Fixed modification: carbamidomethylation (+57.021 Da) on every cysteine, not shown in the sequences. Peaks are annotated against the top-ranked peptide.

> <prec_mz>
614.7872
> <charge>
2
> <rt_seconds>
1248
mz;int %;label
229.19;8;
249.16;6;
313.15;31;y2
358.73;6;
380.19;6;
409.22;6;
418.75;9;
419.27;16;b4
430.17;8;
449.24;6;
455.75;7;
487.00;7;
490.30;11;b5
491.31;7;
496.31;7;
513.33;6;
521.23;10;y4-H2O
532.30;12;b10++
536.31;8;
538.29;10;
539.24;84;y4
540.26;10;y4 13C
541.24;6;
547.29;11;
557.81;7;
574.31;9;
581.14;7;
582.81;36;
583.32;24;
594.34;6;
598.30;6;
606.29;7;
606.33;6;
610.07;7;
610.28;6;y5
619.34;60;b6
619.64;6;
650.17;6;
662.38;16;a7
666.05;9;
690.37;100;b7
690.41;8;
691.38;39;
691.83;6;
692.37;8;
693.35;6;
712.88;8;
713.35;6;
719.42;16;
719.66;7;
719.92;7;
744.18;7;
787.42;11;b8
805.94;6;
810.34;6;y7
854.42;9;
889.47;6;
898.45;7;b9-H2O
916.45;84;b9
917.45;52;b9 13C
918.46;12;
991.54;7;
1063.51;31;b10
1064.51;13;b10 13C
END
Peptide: APIHAEAPEFM[Oxidation]
Match probability: 0.99
Lower-ranked matches: none in contention
Mods: oxidation on M11
Elemental formula: C55H81N13O17S
Matched intensity: 57%
Backbone bonds with an ion: 7 of 10
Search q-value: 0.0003
Measured neutral mass: 1227.560 Da

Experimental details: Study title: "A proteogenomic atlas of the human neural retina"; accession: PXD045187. The sample comes from Homo sapiens. Conditions of this sample: material: neural retina; clinical group: healthy (no visual impairment). Cleavage enzyme: chymotrypsin. The measurements were made on timsTOF Pro 2. MS2 resolution: low (0.5 m/z tolerance).